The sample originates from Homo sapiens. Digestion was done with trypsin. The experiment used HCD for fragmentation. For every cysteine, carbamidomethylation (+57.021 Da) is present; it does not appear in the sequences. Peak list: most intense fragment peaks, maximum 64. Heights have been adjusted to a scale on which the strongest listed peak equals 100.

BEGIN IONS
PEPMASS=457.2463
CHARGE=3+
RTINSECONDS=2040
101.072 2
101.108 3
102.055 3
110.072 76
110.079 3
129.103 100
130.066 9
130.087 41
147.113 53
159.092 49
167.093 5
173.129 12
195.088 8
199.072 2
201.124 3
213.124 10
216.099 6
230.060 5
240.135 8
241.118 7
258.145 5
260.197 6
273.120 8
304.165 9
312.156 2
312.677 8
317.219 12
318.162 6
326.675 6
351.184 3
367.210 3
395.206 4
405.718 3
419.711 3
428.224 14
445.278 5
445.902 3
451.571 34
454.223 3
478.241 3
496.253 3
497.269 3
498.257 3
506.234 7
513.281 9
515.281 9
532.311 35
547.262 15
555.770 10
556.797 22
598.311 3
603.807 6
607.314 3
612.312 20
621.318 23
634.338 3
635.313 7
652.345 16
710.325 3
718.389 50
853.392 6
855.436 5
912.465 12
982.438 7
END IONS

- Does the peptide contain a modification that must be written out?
  No, there is none to report.

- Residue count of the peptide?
  A total of 12 residues.

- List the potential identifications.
  KESLGHWSQGLK
Match probability: 0.99
Could also be: none

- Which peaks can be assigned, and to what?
  y1 +K: 147.11
y2 +L: 260.20
y3 +G: 317.22
y4 +Q: 445.28
y5 +S: 532.31
y6 +W: 718.39
y7^2+ +H: 428.22
y8 +G: 912.47
y9^2+ +L: 513.28
y10^2+ +S: 556.80
y11^2+ +E: 621.32
b2 +KE: 258.15
b5 +SLG: 515.28
b6 +H: 652.35
b6^2+: 326.68
b7^2+ +W: 419.71
b10^2+ +SQG: 555.77
b11^2+ +L: 612.31
y1-18: 129.10
y1-17: 130.09
y6-17^2+: 351.18
b2-18: 240.14
b2-17: 241.12
b5-18: 497.27
b5-17: 498.26
b6-18: 634.34
b6-17: 635.31
b6-17^2+: 318.16
b8-18^2+: 454.22
b10-17^2+: 547.26
a1: 101.11
precursor-17^3+: 451.57
int. GH-28: 167.09
int. SL-28: 173.13
int. GH: 195.09
int. SL: 201.12
int. SQ: 216.10
int. SQG: 273.12
int. SLGH: 395.21
imm Q: 101.07
imm E: 102.06
imm H: 110.07
imm W: 159.09

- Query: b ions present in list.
  b2, b5, b6, b7, b10 and b11.

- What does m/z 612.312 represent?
  m/z 612.312 is identified as b11^2+, representing the first 11 residues (KESLGHWSQGL), charge 2+.

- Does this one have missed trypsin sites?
  n = 1; after K1.

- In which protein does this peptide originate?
  Aprataxin (APTX, Q7Z2E3), residues 175 to 186.